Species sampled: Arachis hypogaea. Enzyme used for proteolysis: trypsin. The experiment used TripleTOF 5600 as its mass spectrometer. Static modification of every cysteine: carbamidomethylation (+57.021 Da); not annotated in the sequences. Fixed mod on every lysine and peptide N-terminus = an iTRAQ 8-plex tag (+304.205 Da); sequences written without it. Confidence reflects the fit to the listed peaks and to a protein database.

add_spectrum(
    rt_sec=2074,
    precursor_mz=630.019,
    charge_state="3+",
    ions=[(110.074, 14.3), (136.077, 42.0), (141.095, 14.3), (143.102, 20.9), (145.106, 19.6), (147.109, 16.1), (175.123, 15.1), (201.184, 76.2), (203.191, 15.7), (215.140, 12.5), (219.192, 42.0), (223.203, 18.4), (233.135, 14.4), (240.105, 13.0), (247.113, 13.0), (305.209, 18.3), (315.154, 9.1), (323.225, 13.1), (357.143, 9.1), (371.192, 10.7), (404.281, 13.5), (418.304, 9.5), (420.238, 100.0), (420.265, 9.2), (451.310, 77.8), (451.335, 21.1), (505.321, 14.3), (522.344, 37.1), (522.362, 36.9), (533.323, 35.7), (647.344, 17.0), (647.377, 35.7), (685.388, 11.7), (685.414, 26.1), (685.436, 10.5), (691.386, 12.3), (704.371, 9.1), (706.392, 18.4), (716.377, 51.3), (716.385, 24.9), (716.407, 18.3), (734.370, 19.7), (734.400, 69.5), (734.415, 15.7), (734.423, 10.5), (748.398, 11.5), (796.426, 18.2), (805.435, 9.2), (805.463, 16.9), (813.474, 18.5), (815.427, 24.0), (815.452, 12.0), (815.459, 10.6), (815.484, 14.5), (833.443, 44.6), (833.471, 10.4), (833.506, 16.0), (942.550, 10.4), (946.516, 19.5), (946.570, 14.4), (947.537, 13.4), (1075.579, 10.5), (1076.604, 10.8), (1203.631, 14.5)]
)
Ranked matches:
1. DINSVLEQYAK: 99%
Molecular formula: C70[13C]14H138N20[15N]2O26
Calculated monoisotopic mass: 1887.0563 Da
Backbone bonds with an ion: 10 of 10
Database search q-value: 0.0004
Residues whose order the peaks leave open: none
Peak annotations: immonium Y (136.077), LEQ internal (371.192), b1 (420.238), y1 (451.310), a2 (505.321), y2 (522.362), b2 (533.323), b3 (647.377), y3 (685.414), b4-H2O (716.385), b4 (734.400), y4 (813.474), b5-H2O (815.459), b5 (833.471), b6 (946.570), b7 (1075.579), b8 (1203.631)